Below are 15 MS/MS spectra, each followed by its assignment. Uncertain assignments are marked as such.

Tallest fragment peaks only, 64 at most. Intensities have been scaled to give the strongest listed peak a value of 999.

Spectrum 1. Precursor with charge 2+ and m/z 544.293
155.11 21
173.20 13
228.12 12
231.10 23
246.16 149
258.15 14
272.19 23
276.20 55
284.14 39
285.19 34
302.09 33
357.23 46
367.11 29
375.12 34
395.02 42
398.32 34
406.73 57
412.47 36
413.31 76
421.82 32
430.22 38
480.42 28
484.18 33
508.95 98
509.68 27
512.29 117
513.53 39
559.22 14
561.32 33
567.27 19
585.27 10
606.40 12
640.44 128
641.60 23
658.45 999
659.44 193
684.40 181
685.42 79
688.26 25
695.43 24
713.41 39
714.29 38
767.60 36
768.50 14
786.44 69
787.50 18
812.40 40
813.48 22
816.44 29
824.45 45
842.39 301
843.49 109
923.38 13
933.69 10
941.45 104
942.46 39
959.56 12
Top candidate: (+26)-AGFKPGEEVK [30%]
Fragment ions:
246.16,y2
375.12,y3
561.32,y5
658.45,y6
786.44,y7
155.11,b2
302.09,b3
430.22,b4
713.41,b7
842.39,b8
941.45,b9
228.12,y2-H2O
640.44,y6-H2O
284.14,b3-H2O
567.27,b6-NH3
695.43,b7-H2O
824.45,b8-H2O
641.60,y6-H2O M+1
659.44,y6 M+1
787.50,y7 M+1
843.49,b8 M+1
942.46,b9 M+1

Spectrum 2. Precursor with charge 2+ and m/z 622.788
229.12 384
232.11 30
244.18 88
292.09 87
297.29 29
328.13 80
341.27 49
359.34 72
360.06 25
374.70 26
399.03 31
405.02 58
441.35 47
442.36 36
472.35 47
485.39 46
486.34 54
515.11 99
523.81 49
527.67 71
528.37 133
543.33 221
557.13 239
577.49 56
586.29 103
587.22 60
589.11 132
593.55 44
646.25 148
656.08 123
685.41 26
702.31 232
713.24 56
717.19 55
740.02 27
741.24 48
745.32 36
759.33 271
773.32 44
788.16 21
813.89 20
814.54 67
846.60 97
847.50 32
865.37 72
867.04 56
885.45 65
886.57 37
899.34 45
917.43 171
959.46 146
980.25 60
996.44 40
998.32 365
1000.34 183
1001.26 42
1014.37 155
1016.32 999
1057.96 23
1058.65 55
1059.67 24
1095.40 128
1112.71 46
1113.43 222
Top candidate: SEYYSEGTVPL [99%]
Mods: none | Molecular formula: C56H81N11O21 | Theoretical neutral mass: 1243.5608 Da | Bond coverage: 6 of 10 | Taxon: Bacillus subtilis | Residues whose order the peaks leave open: S1-Y3, S5-E6, G7-T8
Fragment ions:
229.12,y2
328.13,y3
486.34,y5
702.31,y7
865.37,y8
543.33,b4
759.33,b6
917.43,b8
1016.32,b9
1113.43,b10
741.24,b6-H2O
899.34,b8-H2O
998.32,b9-H2O
1095.40,b10-H2O
515.11,a4

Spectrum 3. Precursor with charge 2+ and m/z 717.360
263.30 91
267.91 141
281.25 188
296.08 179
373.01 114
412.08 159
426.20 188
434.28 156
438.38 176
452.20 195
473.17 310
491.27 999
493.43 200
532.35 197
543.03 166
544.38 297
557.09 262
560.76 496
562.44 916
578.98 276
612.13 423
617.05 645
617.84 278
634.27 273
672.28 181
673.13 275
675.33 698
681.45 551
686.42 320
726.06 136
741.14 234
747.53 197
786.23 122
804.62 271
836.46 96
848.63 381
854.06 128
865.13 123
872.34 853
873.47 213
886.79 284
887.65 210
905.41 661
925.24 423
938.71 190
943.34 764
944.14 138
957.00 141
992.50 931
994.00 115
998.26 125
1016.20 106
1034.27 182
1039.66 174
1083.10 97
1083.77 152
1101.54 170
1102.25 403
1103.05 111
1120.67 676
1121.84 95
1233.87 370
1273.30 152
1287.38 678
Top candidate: (ac)-ASIQSTEIAGTGEK [80%]
Fragment ions:
434.28,y4
491.27,y5
562.44,y6
675.33,y7
804.62,y8
905.41,y9
992.50,y10
1120.67,y11
560.76,y11 2+
1233.87,y12
872.34,b8
943.34,b9
1101.54,b11
1287.38,b13
296.08,b3-H2O
873.47,b8 M+1
1121.84,y11 M+1

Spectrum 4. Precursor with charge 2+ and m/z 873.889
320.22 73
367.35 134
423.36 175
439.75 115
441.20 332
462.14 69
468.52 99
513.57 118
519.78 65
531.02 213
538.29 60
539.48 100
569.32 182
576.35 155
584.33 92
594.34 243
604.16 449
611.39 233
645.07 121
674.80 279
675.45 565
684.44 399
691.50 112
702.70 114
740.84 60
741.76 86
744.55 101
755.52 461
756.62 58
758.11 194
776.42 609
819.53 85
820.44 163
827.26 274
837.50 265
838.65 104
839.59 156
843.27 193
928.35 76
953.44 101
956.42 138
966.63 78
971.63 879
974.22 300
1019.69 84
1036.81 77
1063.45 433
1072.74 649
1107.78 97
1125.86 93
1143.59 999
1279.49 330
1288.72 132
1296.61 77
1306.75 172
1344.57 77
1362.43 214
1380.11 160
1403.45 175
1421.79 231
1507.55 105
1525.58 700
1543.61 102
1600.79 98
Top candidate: (+26)-ADIDYATSEADTTYGK [90%]
Mods: an acetaldehyde adduct on the N-terminus | Theoretical neutral mass: 1745.7632 Da | Bond coverage: 12 of 15 | Taxon: Bacillus subtilis | Residues whose order the peaks leave open: A1-I3, S8-E9
Fragment ions:
367.35,y3
468.52,y4
569.32,y5
684.44,y6
755.52,y7
971.63,y9
1072.74,y10
1143.59,y11
1306.75,y12
1421.79,y13
441.20,b4
604.16,b5
675.45,b6
776.42,b7
1063.45,b10
1279.49,b12
1543.61,b14
1600.79,b15
953.44,y9-H2O
1288.72,y12-H2O
645.07,y12-H2O 2+
423.36,b4-H2O
1525.58,b14-H2O
576.35,a5
756.62,y7 M+1

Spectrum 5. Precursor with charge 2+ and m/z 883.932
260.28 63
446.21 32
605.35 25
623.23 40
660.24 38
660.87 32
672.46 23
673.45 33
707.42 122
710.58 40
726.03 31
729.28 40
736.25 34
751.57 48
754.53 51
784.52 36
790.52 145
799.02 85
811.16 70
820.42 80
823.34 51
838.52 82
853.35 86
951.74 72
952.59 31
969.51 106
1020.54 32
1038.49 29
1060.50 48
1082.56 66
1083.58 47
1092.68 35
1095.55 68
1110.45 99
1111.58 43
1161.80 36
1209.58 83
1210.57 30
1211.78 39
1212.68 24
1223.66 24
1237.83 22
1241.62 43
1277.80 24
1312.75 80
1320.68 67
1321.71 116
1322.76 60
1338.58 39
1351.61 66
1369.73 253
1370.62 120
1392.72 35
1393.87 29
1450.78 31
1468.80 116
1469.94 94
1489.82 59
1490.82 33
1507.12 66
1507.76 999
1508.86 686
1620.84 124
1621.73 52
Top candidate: GIQVGTEIMSGPEADIK and a sodium ion in place of a proton (+21.982 Da), position not fixed by the fragments [90%]
Taxon: Bacillus subtilis
Fragment ions:
260.28,y2
446.21,y4
672.46,y6
1211.78,y11
1312.75,y12
1369.73,y13
1468.80,y14
799.02,y15 2+
707.42,b7
820.42,b8
1038.49,b10
1095.55,b11
1321.71,b13
1392.72,b14
1507.76,b15
1620.84,b16
1351.61,y13-H2O
1450.78,y14-H2O
1020.54,b10-H2O
1489.82,b15-H2O
1212.68,y11 M+1
1322.76,b13 M+1
1370.62,y13 M+1
1393.87,b14 M+1
1469.94,y14 M+1
1508.86,b15 M+1
1621.73,b16 M+1

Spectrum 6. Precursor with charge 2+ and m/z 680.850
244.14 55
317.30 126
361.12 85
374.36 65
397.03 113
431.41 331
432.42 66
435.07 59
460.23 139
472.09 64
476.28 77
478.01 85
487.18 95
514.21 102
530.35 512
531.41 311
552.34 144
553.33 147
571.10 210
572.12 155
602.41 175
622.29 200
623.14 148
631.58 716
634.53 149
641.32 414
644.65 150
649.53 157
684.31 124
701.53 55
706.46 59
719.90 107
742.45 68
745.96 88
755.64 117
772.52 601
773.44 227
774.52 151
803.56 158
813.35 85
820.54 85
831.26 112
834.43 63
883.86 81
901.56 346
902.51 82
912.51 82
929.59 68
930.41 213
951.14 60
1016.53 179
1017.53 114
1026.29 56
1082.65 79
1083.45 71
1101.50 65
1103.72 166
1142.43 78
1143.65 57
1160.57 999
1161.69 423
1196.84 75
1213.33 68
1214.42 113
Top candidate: VTGSDQ(deam)IEVNGLK [90%] / VTGSDQIEVN(deam)GLK [10%]
Same sequence; the site is what is uncertain.
Mods: deamidation on Q6 | Molecular formula: C57H97N15O23 | Theoretical neutral mass: 1359.6882 Da | Bond coverage: 10 of 12 | Taxon: Bacillus subtilis | Residues whose order the peaks leave open: I7-E8, L12-K13
Fragment ions, taking the likeliest candidate:
317.30,y3
431.41,y4
530.35,y5
772.52,y7
901.56,y8
1016.53,y9
1103.72,y10
552.34,y10 2+
1160.57,y11
631.58,y12 2+
460.23,b5
930.41,b9
1101.50,b11
684.31,b7-H2O
813.35,b8-H2O
912.51,b9-H2O
432.42,y4 M+1
773.44,y7 M+1
902.51,y8 M+1
1017.53,y9 M+1
1161.69,y11 M+1

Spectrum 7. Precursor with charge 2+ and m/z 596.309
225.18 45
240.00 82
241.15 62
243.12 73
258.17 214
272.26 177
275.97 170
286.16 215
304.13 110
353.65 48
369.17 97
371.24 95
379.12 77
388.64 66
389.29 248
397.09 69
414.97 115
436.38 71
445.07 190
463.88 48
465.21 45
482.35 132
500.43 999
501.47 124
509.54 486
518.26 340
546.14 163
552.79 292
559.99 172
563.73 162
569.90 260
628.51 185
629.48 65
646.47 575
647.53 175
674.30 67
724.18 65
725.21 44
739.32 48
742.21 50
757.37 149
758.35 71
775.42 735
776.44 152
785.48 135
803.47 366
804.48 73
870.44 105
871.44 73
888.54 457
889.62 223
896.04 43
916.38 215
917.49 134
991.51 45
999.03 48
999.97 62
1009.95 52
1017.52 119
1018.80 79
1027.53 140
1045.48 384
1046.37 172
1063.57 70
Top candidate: SSELQ(deam)KEIEK [99%]
Mods: deamidation on Q5 | Molecular formula: C50H86N12O21 | Theoretical neutral mass: 1190.6030 Da | Bond coverage: 9 of 9 | Taxon: Bacillus subtilis | Residues whose order the peaks leave open: none
Fragment ions:
389.29,y3
518.26,y4
646.47,y5
775.42,y6
888.54,y7
445.07,y7 2+
1017.52,y8
509.54,y8 2+
552.79,y9 2+
304.13,b3
546.14,b5
674.30,b6
803.47,b7
916.38,b8
1045.48,b9
258.17,y2-H2O
371.24,y3-H2O
757.37,y6-H2O
870.44,y7-H2O
286.16,b3-H2O
785.48,b7-H2O
1027.53,b9-H2O
275.97,y2 or a3
647.53,y5 M+1
776.44,y6 M+1
804.48,b7 M+1
889.62,y7 M+1
917.49,b8 M+1
1046.37,b9 M+1

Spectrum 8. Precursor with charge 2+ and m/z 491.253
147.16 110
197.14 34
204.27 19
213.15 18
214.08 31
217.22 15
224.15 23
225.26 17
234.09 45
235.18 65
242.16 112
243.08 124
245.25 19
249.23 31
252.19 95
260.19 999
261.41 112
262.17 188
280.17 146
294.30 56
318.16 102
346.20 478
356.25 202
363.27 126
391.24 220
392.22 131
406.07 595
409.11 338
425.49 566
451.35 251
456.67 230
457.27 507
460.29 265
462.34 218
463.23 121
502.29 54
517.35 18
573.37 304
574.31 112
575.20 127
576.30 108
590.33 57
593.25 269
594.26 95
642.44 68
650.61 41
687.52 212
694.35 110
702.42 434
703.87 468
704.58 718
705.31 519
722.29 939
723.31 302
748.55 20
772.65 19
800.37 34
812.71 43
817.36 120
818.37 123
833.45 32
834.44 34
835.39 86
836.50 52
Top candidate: (fo)-NHEALEIK [90%]
Mods: formylation on the N-terminus | Molecular formula: C42H68N12O15 | Theoretical neutral mass: 980.4927 Da | Bond coverage: 6 of 7 | Taxon: Bacillus subtilis | Residues whose order the peaks leave open: N1-H2
Fragment ions:
147.16,y1
260.19,y2
502.29,y4
573.37,y5
702.42,y6
280.17,b2
409.11,b3
593.25,b5
722.29,b6
835.39,b7
242.16,y2-H2O
262.17,b2-H2O
575.20,b5-H2O
705.31,b6-NH3
817.36,b7-H2O
818.37,b7-NH3
694.35,a6
574.31,y5 M+1
594.26,b5 M+1
723.31,b6 M+1
836.50,b7 M+1

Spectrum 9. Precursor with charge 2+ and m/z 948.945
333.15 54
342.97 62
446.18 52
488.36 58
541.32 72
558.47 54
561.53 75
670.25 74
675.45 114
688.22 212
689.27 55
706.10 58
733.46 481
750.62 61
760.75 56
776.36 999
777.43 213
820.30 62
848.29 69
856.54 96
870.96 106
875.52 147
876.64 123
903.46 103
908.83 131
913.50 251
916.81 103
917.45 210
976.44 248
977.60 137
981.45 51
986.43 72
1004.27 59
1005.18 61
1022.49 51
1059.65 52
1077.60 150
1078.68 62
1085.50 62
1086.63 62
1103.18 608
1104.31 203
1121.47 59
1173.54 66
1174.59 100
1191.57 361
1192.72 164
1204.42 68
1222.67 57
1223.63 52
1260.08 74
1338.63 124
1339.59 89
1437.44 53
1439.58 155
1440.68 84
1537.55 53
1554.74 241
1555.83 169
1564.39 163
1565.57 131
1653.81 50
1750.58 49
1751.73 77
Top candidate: (ac)-NSVDTFNTTVTNDLGEK [80%]
Fragment ions:
333.15,y3
446.18,y4
675.45,y6
776.36,y7
875.52,y8
976.44,y9
1077.60,y10
1191.57,y11
1338.63,y12
1439.58,y13
1554.74,y14
1653.81,y15
870.96,y16 2+
342.97,b3
706.10,b6
820.30,b7
1022.49,b9
1121.47,b10
1222.67,b11
1750.58,b16
1059.65,y10-H2O
1173.54,y11-H2O
1174.59,y11-NH3
1537.55,y14-NH3
541.32,b5-H2O
688.22,b6-H2O
903.46,b8-H2O
1004.27,b9-H2O
1204.42,b11-H2O
777.43,y7 M+1
977.60,y9 M+1
1078.68,y10 M+1
1192.72,y11 M+1
1223.63,b11 M+1
1339.59,y12 M+1
1440.68,y13 M+1
1555.83,y14 M+1

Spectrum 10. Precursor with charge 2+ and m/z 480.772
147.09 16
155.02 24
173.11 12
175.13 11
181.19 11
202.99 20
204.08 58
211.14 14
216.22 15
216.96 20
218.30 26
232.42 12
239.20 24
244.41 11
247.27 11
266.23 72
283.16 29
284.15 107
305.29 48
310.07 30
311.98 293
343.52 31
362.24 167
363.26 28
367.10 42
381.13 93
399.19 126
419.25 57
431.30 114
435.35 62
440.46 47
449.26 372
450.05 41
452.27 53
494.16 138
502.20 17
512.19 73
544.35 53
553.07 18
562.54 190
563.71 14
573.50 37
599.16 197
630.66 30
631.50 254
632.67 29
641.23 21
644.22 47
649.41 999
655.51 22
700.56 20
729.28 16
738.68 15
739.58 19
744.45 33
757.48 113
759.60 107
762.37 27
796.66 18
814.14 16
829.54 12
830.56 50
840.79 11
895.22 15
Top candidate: (fo)-LGISLSGTGK [90%]
Mods: formylation on the N-terminus | Molecular formula: C41H73N11O15 | Theoretical neutral mass: 959.5288 Da | Bond coverage: 7 of 9 | Taxon: Bacillus subtilis | Residues whose order the peaks leave open: L1-G2, G9-K10
Fragment ions:
204.08,y2
305.29,y3
362.24,y4
449.26,y5
562.54,y6
649.41,y7
762.37,y8
311.98,b3
399.19,b4
512.19,b5
599.16,b6
757.48,b8
431.30,y5-H2O
544.35,y6-H2O
631.50,y7-H2O
744.45,y8-H2O
381.13,b4-H2O
494.16,b5-H2O
284.15,a3
363.26,y4 M+1
563.71,y6 M+1
632.67,y7-H2O M+1

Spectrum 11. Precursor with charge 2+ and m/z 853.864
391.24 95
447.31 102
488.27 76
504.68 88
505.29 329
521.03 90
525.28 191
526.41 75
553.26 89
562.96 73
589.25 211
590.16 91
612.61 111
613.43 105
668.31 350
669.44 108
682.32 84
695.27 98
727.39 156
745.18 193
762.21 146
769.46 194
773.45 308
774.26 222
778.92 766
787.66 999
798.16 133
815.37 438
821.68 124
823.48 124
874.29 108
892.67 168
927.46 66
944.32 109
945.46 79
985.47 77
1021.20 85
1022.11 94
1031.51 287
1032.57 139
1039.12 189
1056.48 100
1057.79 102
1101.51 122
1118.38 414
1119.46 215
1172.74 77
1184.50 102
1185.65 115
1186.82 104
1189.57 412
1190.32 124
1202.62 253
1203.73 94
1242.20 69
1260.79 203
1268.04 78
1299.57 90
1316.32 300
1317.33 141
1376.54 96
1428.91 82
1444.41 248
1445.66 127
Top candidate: LAM(ox)DAASSEFYNKED [99%]
Mods: oxidation on M3 | Molecular formula: C72H107N17O29S | Theoretical neutral mass: 1705.7141 Da | Bond coverage: 10 of 14 | Taxon: Bacillus subtilis | Residues whose order the peaks leave open: L1-D4, K13-E14
Fragment ions:
391.24,y3
505.29,y4
668.31,y5
815.37,y6
944.32,y7
1031.51,y8
1118.38,y9
1189.57,y10
1260.79,y11
447.31,b4
589.25,b6
1202.62,b11
1316.32,b12
787.66,b14 2+
488.27,y4-NH3
927.46,y7-NH3
1101.51,y9-NH3
1172.74,y10-NH3
874.29,b9-H2O
1184.50,b11-H2O
1299.57,b12-NH3
590.16,b6 M+1
669.44,y5 M+1
945.46,y7 M+1
1032.57,y8 M+1
1119.46,y9 M+1
1203.73,b11 M+1
1317.33,b12 M+1

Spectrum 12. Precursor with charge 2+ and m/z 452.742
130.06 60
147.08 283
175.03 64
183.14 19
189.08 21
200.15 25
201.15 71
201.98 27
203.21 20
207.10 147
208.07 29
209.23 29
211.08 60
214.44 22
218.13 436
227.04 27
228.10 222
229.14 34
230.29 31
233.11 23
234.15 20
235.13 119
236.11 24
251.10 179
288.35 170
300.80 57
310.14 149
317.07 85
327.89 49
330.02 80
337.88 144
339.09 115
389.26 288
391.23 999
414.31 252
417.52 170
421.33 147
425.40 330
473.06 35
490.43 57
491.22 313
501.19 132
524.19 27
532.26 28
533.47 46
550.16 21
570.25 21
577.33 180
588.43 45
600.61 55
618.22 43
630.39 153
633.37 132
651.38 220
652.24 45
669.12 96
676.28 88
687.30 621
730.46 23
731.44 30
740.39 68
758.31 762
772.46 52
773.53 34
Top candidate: (ac)-VSVYPVAQ [75%]
Fragment ions:
147.08,y1
218.13,y2
317.07,y3
414.31,y4
577.33,y5
676.28,y6
229.14,b2
491.22,b4
588.43,b5
687.30,b6
758.31,b7
130.06,y1-NH3
200.15,y2-H2O
211.08,b2-H2O
310.14,b3-H2O
570.25,b5-H2O
740.39,b7-H2O
730.46,a7

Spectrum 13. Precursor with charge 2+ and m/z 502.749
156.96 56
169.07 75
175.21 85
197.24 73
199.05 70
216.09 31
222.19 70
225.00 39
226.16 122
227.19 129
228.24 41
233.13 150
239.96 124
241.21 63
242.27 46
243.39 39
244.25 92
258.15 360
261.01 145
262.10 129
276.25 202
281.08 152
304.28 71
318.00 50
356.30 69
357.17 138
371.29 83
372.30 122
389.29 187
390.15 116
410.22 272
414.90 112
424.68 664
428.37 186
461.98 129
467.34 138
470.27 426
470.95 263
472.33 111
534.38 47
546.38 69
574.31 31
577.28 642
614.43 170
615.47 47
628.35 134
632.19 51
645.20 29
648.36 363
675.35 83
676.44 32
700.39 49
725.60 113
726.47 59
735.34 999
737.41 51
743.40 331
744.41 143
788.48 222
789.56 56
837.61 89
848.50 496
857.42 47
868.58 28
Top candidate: GVISAAQ(deam)DDK [95%]
Mods: deamidation on Q7 | Molecular formula: C41H69N11O18 | Theoretical neutral mass: 1003.4822 Da | Bond coverage: 6 of 9 | Taxon: Bacillus subtilis | Residues whose order the peaks leave open: G1-V2, A6-Q7, D9-K10
Fragment ions:
577.28,y5
648.36,y6
735.34,y7
848.50,y8
424.68,y8 2+
357.17,b4
428.37,b5
628.35,b7
743.40,b8
244.25,y2-H2O
410.22,b5-H2O
744.41,b8 M+1

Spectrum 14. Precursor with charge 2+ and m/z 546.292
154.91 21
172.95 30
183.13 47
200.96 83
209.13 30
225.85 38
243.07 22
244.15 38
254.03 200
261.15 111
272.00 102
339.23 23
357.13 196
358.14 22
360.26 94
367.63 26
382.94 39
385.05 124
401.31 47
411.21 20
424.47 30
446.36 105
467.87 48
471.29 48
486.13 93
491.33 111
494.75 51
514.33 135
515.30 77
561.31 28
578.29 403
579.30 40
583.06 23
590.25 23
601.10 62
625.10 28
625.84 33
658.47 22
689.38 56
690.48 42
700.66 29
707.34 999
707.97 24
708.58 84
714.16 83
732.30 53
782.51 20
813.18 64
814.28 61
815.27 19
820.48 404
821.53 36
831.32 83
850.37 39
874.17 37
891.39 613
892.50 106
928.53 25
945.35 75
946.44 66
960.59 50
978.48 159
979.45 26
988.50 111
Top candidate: LSAIQ(deam)SMVNK [99%]
Mods: deamidation on Q5 | Molecular formula: C46H82N12O16S | Theoretical neutral mass: 1090.5692 Da | Bond coverage: 9 of 9 | Taxon: Bacillus subtilis | Residues whose order the peaks leave open: none
Fragment ions:
261.15,y2
360.26,y3
491.33,y4
578.29,y5
707.34,y6
820.48,y7
891.39,y8
446.36,y8 2+
978.48,y9
200.96,b2
272.00,b3
385.05,b4
514.33,b5
732.30,b7
831.32,b8
945.35,b9
243.07,y2-H2O
561.31,y5-NH3
689.38,y6-H2O
960.59,y9-H2O
183.13,b2-H2O
254.03,b3-H2O
714.16,b7-H2O
928.53,b9-NH3
357.13,a4
579.30,y5 M+1
821.53,y7 M+1
892.50,y8 M+1
979.45,y9 M+1

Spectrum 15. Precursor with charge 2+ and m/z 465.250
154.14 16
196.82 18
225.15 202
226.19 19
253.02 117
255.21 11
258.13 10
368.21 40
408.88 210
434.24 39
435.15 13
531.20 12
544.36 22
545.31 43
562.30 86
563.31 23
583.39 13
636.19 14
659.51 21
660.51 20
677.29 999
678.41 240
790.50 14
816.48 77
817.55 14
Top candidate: (+26)-ILDQSAEK [45%]
Fragment ions:
434.24,y4
562.30,y5
677.29,y6
253.02,b2
368.21,b3
583.39,b5
544.36,y5-H2O
545.31,y5-NH3
225.15,a2
435.15,y4 M+1
563.31,y5 M+1
678.41,y6 M+1

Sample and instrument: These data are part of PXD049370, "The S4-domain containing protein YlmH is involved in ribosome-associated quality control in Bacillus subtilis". Sampled organism(s): Bacillus subtilis subsp. subtilis str. 168. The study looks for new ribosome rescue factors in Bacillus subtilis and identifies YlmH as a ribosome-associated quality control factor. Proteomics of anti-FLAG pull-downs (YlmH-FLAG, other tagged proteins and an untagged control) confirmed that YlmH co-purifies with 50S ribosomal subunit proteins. The protease used was trypsin. Instrument | Q Exactive Plus. Fragment tolerance: 0.5 m/z.